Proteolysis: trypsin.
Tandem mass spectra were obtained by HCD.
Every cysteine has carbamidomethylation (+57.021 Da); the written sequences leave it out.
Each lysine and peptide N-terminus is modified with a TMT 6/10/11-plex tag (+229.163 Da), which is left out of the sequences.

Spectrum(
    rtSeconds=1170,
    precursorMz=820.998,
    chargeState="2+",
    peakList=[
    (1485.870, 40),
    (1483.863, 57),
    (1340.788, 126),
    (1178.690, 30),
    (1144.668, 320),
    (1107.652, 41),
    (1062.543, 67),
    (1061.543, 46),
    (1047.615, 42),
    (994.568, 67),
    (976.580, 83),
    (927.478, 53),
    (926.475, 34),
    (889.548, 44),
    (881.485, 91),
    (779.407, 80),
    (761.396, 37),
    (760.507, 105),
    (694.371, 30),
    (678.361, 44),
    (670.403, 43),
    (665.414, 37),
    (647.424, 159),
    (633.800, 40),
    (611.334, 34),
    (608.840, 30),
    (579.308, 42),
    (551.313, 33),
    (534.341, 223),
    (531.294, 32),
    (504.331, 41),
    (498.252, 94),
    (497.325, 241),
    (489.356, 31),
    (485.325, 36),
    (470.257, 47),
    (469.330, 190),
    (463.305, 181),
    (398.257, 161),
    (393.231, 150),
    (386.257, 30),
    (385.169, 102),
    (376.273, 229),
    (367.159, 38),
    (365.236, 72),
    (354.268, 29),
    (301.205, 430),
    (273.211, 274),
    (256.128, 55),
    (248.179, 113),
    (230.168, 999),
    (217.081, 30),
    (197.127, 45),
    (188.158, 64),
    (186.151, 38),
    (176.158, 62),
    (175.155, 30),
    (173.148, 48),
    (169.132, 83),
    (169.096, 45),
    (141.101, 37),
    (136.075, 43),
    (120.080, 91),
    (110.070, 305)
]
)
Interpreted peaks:
m/z 376.273: y1 +K
m/z 463.305: y2 +S
m/z 534.341: y3 +A
m/z 647.424: y4 +L
m/z 760.507: y5 +L
m/z 889.548: y6 +E
m/z 976.580: y7 +S
m/z 1047.615: y8 +A
m/z 1144.668: y9 +P
m/z 1340.788: y11 +PV
m/z 301.205: b1 +A
m/z 398.257: b2 +P
m/z 497.325: b3 +V
m/z 665.414: b5 +PA
m/z 881.485: b7 +SE
m/z 994.568: b8 +L
m/z 1107.652: b9 +L
m/z 1178.690: b10 +A
m/z 273.211: a1
m/z 469.330: a3
m/z 141.101: internal PA-CO
m/z 169.096: internal PA
m/z 169.132: internal PV-CO
m/z 197.127: internal PV
m/z 217.081: internal SE
m/z 256.128: internal PAS
m/z 385.169: internal PASE
m/z 498.252: internal PASEL
m/z 611.334: internal PASELL
m/z 230.168: whole tag
Likeliest peptide: APVPASELLASK (99%)
Chemical formula: C69[13C]8H131N15[15N]2O21
Explained intensity: 70%
Bonds covered: 11 of 11
Observed mass: 1639.981 Da
Residues the ladder does not order: none